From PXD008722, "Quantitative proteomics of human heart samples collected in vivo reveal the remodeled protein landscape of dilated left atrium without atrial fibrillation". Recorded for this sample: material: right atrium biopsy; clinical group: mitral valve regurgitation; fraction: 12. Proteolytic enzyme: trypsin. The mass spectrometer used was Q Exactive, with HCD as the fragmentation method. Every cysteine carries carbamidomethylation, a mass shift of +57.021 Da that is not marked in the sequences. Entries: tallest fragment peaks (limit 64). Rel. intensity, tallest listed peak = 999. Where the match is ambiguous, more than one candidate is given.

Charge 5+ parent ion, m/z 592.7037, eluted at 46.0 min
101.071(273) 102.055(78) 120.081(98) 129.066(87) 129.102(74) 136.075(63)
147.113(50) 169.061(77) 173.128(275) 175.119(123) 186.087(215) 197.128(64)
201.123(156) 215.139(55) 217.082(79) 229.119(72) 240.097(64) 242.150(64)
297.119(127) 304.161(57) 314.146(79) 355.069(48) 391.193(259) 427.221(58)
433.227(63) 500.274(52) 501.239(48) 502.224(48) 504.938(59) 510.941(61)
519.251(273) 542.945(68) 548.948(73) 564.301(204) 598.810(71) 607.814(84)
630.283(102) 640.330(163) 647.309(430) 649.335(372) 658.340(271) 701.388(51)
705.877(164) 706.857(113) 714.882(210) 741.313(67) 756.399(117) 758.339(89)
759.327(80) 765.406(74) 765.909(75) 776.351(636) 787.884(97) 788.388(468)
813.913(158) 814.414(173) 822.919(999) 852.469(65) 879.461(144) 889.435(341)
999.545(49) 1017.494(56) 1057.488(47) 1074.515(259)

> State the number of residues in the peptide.
Peptide length = 25 residues.

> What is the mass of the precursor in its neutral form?
Applying (m/z − 1.00728) × 5 yields 2958.482 Da.

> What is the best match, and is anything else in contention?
{"RKEITSHFQSTLTDIQGQIEQQSER": "confident"}

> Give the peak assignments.
175.119 = y1, 304.161 = y2, 391.193 = y3, 519.251 = y4, 647.309 = y5, 776.351 = y6, 889.435 = y7, 1017.494 = y8, 1074.515 = y9, 852.469 = b7, 500.274 = b8 2+, 564.301 = b9 2+, 607.814 = b10 2+, 658.340 = b11 2+, 714.882 = b12 2+, 765.406 = b13 2+, 822.919 = b14 2+, 548.948 = b14 3+, 879.461 = b15 2+, 814.414 = b21 3+, 501.239 = y4-H2O, 502.224 = y4-NH3, 630.283 = y5-NH3, 758.339 = y6-H2O, 759.327 = y6-NH3, 1057.488 = y9-NH3, 598.810 = b10-H2O 2+, 649.335 = b11-H2O 2+, 705.877 = b12-H2O 2+, 756.399 = b13-H2O 2+, 813.913 = b14-H2O 2+, 186.087 = int QG, 197.128 = int IT-H2O, 201.123 = int DI-CO, 215.139 = int IT, 217.082 = int TD, 229.119 = int DI, 242.150 = int IQ, 314.146 = int QGQ, 101.071 = Imm-Q, 102.055 = Imm-E, 120.081 = Imm-F, 765.909 = b13 2+ isotope

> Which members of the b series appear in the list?
b7, b8, b9, b10, b11, b12, b13, b14, b15 and b21.

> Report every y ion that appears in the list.
y1, y2, y3, y4, y5, y6, y7, y8 and y9.

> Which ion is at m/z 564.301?
Identity of m/z 564.301: b9 2+ - the first 9 residues (RKEITSHFQ), charge 2+.

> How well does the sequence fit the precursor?
Error +0.9 ppm vs. calculated m/z 592.7032.